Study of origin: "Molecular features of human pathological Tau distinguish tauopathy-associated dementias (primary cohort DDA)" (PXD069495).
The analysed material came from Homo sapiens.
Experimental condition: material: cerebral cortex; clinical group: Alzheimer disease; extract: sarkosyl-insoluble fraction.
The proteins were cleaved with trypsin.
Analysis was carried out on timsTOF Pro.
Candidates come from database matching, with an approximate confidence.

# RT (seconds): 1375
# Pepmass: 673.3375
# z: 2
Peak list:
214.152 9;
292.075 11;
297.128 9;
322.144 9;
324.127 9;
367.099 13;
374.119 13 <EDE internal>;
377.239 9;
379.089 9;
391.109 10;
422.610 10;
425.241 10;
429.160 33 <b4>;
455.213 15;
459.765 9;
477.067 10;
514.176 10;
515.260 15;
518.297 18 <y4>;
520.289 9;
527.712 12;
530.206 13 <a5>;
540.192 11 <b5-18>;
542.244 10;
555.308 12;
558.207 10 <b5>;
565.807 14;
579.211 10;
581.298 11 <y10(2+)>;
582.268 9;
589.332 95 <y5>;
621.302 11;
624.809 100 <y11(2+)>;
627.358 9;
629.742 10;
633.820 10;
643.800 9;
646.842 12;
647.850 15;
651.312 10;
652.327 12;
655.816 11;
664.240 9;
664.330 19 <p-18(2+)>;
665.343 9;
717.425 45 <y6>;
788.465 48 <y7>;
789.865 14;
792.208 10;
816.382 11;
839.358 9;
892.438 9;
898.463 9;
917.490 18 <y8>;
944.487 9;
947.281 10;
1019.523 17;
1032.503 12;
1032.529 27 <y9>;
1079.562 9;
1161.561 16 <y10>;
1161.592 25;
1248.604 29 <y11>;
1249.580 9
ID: PSEDEAKAETIR
Confidence in the match: very strong
Formula: C55H92N16O23
Calculated mass: 1344.6521 Da
Mass error: +6.2 ppm
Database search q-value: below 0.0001
From protein: Synapsin-3 (SYN3, O14994)
Protein's organism: Homo sapiens
Order not fixed by the main ion series: E9-R12